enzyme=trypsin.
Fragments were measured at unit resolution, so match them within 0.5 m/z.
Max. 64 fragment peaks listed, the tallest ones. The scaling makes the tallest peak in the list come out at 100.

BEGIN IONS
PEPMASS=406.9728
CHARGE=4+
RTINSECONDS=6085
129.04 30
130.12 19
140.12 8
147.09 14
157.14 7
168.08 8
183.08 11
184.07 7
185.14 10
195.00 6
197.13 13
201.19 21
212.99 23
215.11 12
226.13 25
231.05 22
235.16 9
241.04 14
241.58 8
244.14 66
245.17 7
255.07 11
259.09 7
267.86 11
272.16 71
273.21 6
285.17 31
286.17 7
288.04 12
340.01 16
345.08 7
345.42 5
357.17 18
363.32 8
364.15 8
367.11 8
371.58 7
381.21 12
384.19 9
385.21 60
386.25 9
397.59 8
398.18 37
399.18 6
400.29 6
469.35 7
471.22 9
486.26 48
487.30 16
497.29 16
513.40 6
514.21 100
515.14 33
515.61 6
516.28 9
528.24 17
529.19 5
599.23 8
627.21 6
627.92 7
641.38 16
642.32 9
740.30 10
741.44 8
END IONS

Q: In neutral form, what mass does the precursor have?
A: The expression (m/z − 1.00728) × 4 evaluates to 1623.862 Da.

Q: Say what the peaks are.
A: y1 147.09; y2 244.14; y3 381.21; y4 528.24; y5 641.38; b2 272.16; b3 385.21; b4 514.21; b5 627.21; y2-H2O 226.13; b2-NH3 255.07; a3 357.17; a4 486.26; y1-H2O or a1 129.04; y6 or b12²⁺ 740.30; b3+i 386.25; b4+i 515.14; y4+i 529.19

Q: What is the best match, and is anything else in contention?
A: RDLEIEEVLFHPK (confidence 99%)